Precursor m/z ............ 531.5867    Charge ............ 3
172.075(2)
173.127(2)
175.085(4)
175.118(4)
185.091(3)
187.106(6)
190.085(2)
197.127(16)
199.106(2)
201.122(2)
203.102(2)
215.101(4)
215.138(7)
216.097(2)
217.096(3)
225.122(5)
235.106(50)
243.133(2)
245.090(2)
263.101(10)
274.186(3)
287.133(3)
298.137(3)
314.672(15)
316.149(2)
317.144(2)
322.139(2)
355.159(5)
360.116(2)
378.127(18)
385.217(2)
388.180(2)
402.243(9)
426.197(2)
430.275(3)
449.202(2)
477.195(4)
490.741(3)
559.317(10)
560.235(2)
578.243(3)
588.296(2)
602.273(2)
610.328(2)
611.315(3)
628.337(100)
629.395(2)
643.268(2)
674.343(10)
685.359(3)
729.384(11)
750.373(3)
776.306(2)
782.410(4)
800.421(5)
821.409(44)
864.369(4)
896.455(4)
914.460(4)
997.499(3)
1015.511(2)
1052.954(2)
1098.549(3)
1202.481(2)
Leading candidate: DFDVTTNATPEQVR 99%
Modifications: none | Molecular formula: C67H105N19O26 | Calculated monoisotopic mass: 1591.7478 Da | Mass error: -6.0 ppm | Matched intensity: 70% | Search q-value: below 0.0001 | Observed mass: 1591.738 Da | Stretches of unproven order: D1-F2, P10-E11
Fragment matches:
172.075(2) [?]
173.127(2) [VT-CO internal]
175.085(4) [?]
175.118(4) [y1]
185.091(3) [TT-H2O internal]
187.106(6) [DV-CO internal]
190.085(2) [?]
197.127(16) [?]
199.106(2) [TP internal]
201.122(2) [VT internal]
203.102(2) [TT internal]
215.101(4) [DV internal]
215.138(7) [?]
216.097(2) [TN internal]
217.096(3) [?]
225.122(5) [?]
235.106(50) [a2]
243.133(2) [?]
245.090(2) [b2-H2O]
263.101(10) [b2]
274.186(3) [y2]
287.133(3) [TNA internal]
298.137(3) [DVT-H2O internal]
314.672(15) [y5²⁺]
316.149(2) [DVT internal]
317.144(2) [TTN internal]
322.139(2) [?]
355.159(5) [PEQ internal]
360.116(2) [b3-H2O]
378.127(18) [b3]
385.217(2) [y3-NH3]
388.180(2) [TTNA internal]
402.243(9) [y3]
426.197(2) [?]
430.275(3) [?]
449.202(2) [a4]
477.195(4) [b4]
490.741(3) [?]
559.317(10) [?]
560.235(2) [b5-H2O]
578.243(3) [b5]
588.296(2) [?]
602.273(2) [?]
610.328(2) [y5-H2O]
611.315(3) [y5-NH3]
628.337(100) [y5]
629.395(2) [?]
643.268(2) [?]
674.343(10) [?]
685.359(3) [?]
729.384(11) [y6]
750.373(3) [?]
776.306(2) [b7-NH3]
782.410(4) [y7-H2O]
800.421(5) [y7]
821.409(44) [?]
864.369(4) [b8]
896.455(4) [y8-H2O]
914.460(4) [y8]
997.499(3) [y9-H2O]
1015.511(2) [y9]
1052.954(2) [?]
1098.549(3) [y10-H2O]
1202.481(2) [?]

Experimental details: Protein digestion was performed with trypsin. Note that the data were acquired on Orbitrap Fusion Lumos with HCD fragmentation.